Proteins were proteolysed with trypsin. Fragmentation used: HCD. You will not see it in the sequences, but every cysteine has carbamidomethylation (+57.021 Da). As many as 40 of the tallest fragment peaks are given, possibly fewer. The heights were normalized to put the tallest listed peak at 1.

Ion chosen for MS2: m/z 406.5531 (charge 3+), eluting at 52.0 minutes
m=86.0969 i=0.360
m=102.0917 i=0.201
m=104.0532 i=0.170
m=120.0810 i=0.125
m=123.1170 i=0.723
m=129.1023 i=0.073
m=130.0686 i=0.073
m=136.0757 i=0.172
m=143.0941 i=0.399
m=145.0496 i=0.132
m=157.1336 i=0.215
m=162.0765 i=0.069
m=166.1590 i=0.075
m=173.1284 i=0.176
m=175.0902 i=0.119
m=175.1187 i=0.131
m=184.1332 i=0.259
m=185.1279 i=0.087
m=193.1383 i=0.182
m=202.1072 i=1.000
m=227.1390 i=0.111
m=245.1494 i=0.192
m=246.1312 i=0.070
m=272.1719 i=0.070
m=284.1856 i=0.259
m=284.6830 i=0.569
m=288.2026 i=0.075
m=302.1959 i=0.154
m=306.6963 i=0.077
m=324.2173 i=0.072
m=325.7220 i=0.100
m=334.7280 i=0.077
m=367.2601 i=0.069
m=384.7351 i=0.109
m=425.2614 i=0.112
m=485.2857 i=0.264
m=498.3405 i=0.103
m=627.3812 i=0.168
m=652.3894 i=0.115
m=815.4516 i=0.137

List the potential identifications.
MASLYNIHLR
Confidence in the match: near certain, 99%

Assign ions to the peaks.
175.1187 = y1, 288.2026 = y2, 425.2614 = y3, 652.3894 = y5, 815.4516 = y6, 175.0902 = a2, 86.0969 = Imm-L/I, 104.0532 = Imm-M, 136.0757 = Imm-Y

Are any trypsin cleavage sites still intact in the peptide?
Zero missed sites.